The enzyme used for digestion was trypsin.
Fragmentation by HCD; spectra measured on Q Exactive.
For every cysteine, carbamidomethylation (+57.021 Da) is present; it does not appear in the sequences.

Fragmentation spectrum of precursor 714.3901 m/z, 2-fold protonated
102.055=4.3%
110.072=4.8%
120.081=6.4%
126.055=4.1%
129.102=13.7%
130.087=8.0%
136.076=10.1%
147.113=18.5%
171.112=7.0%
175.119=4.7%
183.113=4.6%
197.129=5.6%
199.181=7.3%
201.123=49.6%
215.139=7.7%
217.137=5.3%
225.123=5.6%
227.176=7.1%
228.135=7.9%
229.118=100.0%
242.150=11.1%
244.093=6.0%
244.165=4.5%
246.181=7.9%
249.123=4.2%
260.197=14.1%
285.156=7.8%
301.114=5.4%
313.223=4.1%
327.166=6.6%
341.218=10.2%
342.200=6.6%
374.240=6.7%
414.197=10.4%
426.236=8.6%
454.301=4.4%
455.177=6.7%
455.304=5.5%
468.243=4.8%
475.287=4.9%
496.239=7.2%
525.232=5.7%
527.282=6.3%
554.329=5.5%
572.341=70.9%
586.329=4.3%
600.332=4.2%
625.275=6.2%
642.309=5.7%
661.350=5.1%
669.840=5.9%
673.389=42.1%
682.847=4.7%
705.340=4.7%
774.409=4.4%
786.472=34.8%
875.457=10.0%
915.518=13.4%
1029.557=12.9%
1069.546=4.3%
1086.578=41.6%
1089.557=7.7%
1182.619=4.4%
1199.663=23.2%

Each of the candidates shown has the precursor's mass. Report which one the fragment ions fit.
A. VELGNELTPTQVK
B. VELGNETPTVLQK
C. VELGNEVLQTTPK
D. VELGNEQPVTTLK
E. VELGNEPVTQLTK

VELGNELTPTQVK, option A. Matched fragment ions of the b and y series: 15 for A, 10 for B, 11 for C, 11 for D and 10 for E.

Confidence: very strong, 99%
Peaks accounted for: b2 229.118, y5 572.341, a2 201.123, y6 673.389, y10 1086.578, y7 786.472, y11 1199.663, y1 147.113, y1-H2O 129.102, y8 915.518, y9 1029.557, ELGN internal 414.197, PTQV internal 426.236, y1-NH3 130.087, QV internal 228.135, y2 246.181, LGN internal 285.156, LT internal 215.139, b5-NH3 496.239, LG internal 171.112, y3 374.240, PTQ internal 327.166, b3 342.200, NE internal 244.093, b6 642.309, LT-H2O internal 197.129, y5-H2O 554.329, GNE internal 301.114, y4 475.287, imm E 102.055, y10-NH3 1069.546, y11^2+ 600.332